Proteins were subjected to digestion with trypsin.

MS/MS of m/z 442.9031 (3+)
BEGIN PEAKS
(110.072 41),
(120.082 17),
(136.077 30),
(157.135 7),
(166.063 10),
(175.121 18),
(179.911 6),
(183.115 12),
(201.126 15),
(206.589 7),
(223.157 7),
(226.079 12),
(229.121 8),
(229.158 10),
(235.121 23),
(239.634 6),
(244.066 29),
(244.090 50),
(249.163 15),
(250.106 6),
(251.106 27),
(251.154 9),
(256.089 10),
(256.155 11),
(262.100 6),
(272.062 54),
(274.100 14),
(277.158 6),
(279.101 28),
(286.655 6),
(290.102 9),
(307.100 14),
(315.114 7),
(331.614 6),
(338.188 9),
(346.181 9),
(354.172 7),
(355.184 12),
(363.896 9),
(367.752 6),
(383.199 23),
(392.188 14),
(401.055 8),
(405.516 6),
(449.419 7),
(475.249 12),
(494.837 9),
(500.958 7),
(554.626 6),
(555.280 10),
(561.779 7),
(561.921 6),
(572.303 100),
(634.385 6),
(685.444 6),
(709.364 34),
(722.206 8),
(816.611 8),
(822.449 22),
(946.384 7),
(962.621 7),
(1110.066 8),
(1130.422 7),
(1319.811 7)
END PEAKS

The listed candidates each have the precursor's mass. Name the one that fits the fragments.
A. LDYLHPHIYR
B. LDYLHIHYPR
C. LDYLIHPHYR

The answer is C, LDYLIHPHYR. Count the b and y ions that match: 5 for A, 6 for B and 10 for C.

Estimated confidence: firm, 99%
Ion assignments: y1 (175.121); y2 (338.188); y3 (475.249); y4 (572.303); y4++ (286.655); y5 (709.364); y5++ (355.184); y6 (822.449); b2 (229.121); b3 (392.188); y4-NH3 (555.280); a2 (201.126); immonium H (110.072); immonium Y (136.077)